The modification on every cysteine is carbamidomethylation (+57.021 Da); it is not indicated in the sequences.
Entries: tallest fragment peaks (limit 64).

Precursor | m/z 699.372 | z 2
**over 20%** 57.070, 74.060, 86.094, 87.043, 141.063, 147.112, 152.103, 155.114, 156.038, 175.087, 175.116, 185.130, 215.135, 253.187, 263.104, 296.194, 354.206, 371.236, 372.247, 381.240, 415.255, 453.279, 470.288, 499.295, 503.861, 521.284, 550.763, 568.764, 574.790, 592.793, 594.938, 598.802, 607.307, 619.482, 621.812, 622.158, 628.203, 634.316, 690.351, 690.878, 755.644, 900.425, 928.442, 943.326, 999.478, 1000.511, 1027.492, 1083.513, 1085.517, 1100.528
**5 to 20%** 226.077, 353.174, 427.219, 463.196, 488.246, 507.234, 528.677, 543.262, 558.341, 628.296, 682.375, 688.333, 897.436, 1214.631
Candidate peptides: {"IALTADENAQPVR": "very strong, 99%"}
PTMs: none
Elemental formula: C59H100N18O21
Monoisotopic mass: 1396.7310 Da
Matched intensity: 42%
Bond coverage: 7 of 12
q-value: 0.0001
Precursor neutral mass: 1396.729 Da
Order not fixed by the main ion series: I1-A2, D6-A9, P11-V12
Peak labels: 175.116 = y1, 371.236 = y3, 499.295 = y4, 928.442 = y8, 999.478 = y9, 1100.528 = y10, 550.763 = y10++, 607.307 = y11++, 185.130 = b2, 470.288 = b5, 1027.492 = b10, 354.206 = y3-NH3, 1083.513 = y10-NH3, 598.802 = y11-NH3++, 634.316 = y12-NH3++, 381.240 = b4-H2O, 690.351 = p-H2O++, 74.060 = imm(T), 86.094 = imm(L/I)

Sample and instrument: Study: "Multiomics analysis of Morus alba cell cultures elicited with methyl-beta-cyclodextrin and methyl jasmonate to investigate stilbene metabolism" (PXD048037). The sample was sourced from Morus alba. Sample details: material: suspension culture cells; extract: total protein, phenol extraction, tryptic digest. Protein digestion was performed with trypsin. The measurements used 6550 iFunnel Q-TOF LC/MS as the mass spectrometer and CID for fragmentation.